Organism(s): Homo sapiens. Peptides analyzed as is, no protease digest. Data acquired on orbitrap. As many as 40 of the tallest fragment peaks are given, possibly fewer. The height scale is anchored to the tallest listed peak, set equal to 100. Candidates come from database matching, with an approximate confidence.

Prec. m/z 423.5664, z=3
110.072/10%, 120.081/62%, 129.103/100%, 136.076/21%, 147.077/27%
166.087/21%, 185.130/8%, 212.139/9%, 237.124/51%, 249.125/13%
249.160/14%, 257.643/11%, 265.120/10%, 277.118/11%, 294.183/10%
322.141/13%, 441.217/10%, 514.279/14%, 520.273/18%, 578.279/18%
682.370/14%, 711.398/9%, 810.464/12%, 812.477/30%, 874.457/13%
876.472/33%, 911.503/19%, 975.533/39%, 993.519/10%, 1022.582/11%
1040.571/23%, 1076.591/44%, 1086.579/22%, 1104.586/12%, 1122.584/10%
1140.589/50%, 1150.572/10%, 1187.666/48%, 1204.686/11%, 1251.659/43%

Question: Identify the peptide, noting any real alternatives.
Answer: KTYGIKHM[+15.9949]KF [0.99]

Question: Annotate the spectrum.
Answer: y1 = 166.087 | y2 = 294.183 | y3 = 441.217 | y4 = 578.279 | y7 = 876.472 | y8^2+ = 520.273 | y9 = 1140.589 | y4-CH4SO = 514.279 | y7-CH4SO = 812.477 | y9-CH4SO = 1076.591 | y9-H2O = 1122.584 | b2-H2O = 212.139 | b7-H2O = 810.464 | b9-NH3 = 1086.579 | int. TYG = 322.141 | immonium H = 110.072 | immonium F = 120.081 | immonium Y = 136.076

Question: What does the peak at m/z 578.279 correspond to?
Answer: That's y4 at m/z 578.279, in other words the last 4 residues (HMKF), charge 1+.

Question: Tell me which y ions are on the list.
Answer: y1, y2, y3, y4, y7, y8 and y9.

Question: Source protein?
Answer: GPI-anchor transamidase (PIGK, Q92643), residues 384 to 393.

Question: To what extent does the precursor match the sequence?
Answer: Since the calculated m/z is 423.5655, the error works out to +2.1 ppm.